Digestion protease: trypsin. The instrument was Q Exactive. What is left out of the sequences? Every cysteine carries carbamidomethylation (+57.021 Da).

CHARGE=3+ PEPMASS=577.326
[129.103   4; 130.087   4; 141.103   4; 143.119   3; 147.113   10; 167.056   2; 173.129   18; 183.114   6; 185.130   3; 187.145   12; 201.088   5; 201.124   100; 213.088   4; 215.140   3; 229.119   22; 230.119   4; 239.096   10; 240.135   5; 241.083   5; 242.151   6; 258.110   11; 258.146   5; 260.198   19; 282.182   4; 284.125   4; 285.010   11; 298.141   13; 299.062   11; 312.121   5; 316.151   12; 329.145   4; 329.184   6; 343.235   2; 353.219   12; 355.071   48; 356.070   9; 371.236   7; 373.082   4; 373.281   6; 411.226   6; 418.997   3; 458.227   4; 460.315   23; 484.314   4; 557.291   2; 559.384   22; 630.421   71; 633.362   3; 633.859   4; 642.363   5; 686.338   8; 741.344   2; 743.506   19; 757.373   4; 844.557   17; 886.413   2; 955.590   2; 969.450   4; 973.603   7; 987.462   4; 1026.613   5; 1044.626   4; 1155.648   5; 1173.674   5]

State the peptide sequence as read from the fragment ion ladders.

The precursor ion (m/z 577.326, charge 3+) has a neutral mass of 1728.956 Da.

y series read C-terminus first; origin at water plus a proton (19.018):
y1 147.113: +128.095 = K
y2 260.198: +113.085 = L/I
y3 373.281: +113.083 = L/I
y4 460.315: +87.034 = S
y5 559.384: +99.069 = V
y6 630.421: +71.037 = A
y7 743.506: +113.085 = L/I
y8 844.557: +101.051 = T
y9 973.603: +129.046 = E
y10 1044.626: +71.023 = A
y11 1173.674: +129.048 = E
Delta mass, final y ion to intact peptide (MH+): 556.29 = a gap of unknown composition

The b series is read from the N-terminus and starts from a proton (1.007):
b2 229.119: +228.112 = a mass that would fit D + L/I, or E + V, or M + P
b3 316.151: +87.032 = S
b5 557.291: +241.140 = a mass that would fit L/I + Q
b6 686.338: +129.047 = E
b7 757.373: +71.035 = A
b8 886.413: +129.040 = E
b9 987.462: +101.049 = T

Together the steps give [228.112]S[241.140]EAETLAVSLLK, with each open stretch written as its mass. Read L as L or I.

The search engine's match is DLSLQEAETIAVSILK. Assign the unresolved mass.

The gap of 228.112 is DL, calculated 228.111.
The gap of 241.140 is LQ, calculated 241.143.
Its calculated mass is 1728.951 Da, and the precursor gives 1728.956.

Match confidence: 99%
Peaks accounted for:
129.103	y1-H2O+
130.087	y1-NH3+
147.113	y1+
185.130	int. IA
187.145	y3++
201.088	int. EA
201.124	a2+
215.140	int. TI
229.119	b2+
240.135	int. AVS-H2O
242.151	int. LQ
258.110	int. QE
258.146	int. AVS
260.198	y2+
298.141	b3-H2O+
316.151	b3+
329.145	int. QEA
329.184	int. SLQ
373.281	y3+
411.226	b4-H2O+
458.227	int. SLQE
460.315	y4+
557.291	b5+
559.384	y5+
630.421	y6+
642.363	y12-H2O++
686.338	b6+
743.506	y7+
757.373	b7+
844.557	y8+
886.413	b8+
955.590	y9-H2O+
969.450	b9-H2O+
973.603	y9+
987.462	b9+
1026.613	y10-H2O+
1044.626	y10+
1173.674	y11+